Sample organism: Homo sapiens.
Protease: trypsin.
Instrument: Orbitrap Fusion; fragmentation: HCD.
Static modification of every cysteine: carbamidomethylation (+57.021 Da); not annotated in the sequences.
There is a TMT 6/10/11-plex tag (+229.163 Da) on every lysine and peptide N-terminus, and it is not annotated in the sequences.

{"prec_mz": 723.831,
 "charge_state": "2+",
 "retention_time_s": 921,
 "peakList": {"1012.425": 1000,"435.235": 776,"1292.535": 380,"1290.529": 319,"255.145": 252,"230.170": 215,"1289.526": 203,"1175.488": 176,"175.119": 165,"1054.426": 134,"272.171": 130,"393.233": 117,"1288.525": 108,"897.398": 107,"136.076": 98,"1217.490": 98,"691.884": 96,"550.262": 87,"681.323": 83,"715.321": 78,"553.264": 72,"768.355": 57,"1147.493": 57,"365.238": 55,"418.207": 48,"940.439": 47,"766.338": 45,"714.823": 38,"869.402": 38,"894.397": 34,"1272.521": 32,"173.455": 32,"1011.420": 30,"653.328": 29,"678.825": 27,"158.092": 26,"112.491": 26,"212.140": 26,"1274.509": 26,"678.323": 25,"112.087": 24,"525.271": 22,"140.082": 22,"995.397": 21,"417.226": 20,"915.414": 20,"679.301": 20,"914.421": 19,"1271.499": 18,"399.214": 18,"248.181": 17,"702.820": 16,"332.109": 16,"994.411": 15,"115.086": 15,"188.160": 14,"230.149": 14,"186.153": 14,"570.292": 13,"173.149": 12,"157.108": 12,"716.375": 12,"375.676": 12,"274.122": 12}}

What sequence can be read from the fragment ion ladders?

The precursor has m/z 723.831 and charge 2+, which gives a neutral mass of 1445.647 Da.

For the y series, read from the C-terminus and start from water plus a proton (19.018):
y1 175.119: +156.101 = R
y2 272.171: +97.052 = P
y3 435.235: +163.064 = Y
y4 550.262: +115.027 = D
y5 679.301: +129.039 = E
y6 766.338: +87.037 = S
y7 894.397: +128.059 = Q
y8 1054.426: +160.029 = C(+57.02)
Intact peptide (MH+) less the final y ion: 392.23 = Y with the terminal +229.16

Here is the b series, read from the N-terminus and starting from a proton (1.007):
b1 393.233: +392.226 = Y with the terminal +229.16
b2 553.264: +160.031 = C(+57.02)
b3 681.323: +128.059 = Q
b4 768.355: +87.032 = S
b5 897.398: +129.043 = E
b6 1012.425: +115.027 = D
b7 1175.488: +163.063 = Y
From the final b ion to the full peptide (MH+, water subtracted): 253.16 = a gap that could be P + R

The spectrum matches YCQSEDYPR, whose calculated mass is 1445.645 Da.

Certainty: almost certain, 99%
Fragment assignments: 112.09 Imm-R-NH3; 136.08 Imm-Y; 157.11 y1-H2O+; 158.09 y1-NH3+; 175.12 y1+; 230.17 intact tag; 255.15 y2-NH3+; 272.17 y2+; 332.11 SED internal; 365.24 a1+; 393.23 b1+; 417.23 y3-H2O+; 418.21 y3-NH3+; 435.24 y3+; 525.27 a2+; 550.26 y4+; 553.26 b2+; 653.33 a3+; 679.30 y5+; 681.32 b3+; 714.82 precursor-H2O++; 715.32 precursor-NH3++; 766.34 y6+; 768.36 b4+; 869.40 a5+; 894.40 y7+; 897.40 b5+; 994.41 b6-H2O+; 995.40 b6-NH3+; 1012.43 b6+; 1054.43 y8+; 1147.49 a7+; 1175.49 b7+